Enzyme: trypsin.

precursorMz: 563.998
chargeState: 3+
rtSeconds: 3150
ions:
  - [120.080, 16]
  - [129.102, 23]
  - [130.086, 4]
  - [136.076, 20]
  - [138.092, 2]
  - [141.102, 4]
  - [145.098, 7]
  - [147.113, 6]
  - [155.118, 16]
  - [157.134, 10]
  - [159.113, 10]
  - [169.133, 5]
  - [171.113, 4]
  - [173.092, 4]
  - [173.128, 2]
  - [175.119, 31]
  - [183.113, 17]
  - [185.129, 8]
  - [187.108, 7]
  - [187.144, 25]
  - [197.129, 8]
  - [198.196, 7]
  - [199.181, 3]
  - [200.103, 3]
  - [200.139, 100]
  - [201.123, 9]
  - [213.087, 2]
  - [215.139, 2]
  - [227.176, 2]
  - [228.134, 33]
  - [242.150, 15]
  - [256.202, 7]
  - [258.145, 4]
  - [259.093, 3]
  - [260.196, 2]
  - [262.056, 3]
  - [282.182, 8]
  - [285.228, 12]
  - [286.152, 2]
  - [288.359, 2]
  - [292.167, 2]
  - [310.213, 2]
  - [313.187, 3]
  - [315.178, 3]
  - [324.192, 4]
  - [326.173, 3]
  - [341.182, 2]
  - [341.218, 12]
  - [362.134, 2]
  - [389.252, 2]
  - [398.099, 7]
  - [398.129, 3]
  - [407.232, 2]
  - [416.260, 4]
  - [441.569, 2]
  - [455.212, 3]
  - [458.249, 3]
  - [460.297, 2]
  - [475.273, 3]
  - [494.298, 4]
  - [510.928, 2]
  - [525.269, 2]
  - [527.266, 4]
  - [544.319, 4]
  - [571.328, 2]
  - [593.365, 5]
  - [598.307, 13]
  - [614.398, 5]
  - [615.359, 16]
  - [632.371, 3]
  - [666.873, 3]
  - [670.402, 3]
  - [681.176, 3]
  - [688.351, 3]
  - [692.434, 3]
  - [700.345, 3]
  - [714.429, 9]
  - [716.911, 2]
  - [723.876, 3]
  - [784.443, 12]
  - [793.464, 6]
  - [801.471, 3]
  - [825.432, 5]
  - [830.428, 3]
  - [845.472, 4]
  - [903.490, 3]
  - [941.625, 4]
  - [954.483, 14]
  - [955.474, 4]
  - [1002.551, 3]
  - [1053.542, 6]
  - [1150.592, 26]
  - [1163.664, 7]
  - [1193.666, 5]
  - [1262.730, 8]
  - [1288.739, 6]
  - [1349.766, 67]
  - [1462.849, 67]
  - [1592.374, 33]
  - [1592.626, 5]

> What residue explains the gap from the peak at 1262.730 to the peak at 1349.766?
Delta = 87.036; match: serine (S) (residue mass 87.032).

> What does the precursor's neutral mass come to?
A neutral mass of 1688.972 Da follows from (m/z − 1.00728) × 3.

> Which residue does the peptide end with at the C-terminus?
The residue is arginine (R).

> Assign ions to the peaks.
175.119 (y1); 475.273 (y4); 801.471 (y7); 1163.664 (y10); 1262.730 (y11); 1349.766 (y12); 1462.849 (y13); 228.134 (b2); 341.218 (b3); 458.249 (y4-NH3); 571.328 (y5-NH3); 670.402 (y6-NH3); 784.443 (y7-NH3); 666.873 (y12-NH3++); 324.192 (b3-NH3); 200.139 (a2); 159.113 (SV-CO internal); 171.113 (VA internal); 173.128 (LS-CO internal); 183.113 (LS-H2O internal); 187.108 (SV internal); 199.181 (LL-CO internal); 201.123 (LS internal); 227.176 (LL internal); 258.145 (SVA internal); 292.167 (YK internal); 136.076 (immonium Y)

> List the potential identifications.
NLLSVAYKNVIGSRR
Confidence: 99%

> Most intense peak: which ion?
That's a2 at m/z 200.139, in other words the first 2 residues (NL), charge 1+, minus CO.

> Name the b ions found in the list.
b2 and b3.

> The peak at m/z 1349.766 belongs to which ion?
m/z 1349.766 corresponds to y12, i.e. the last 12 residues (SVAYKNVIGSRR), charge 1+.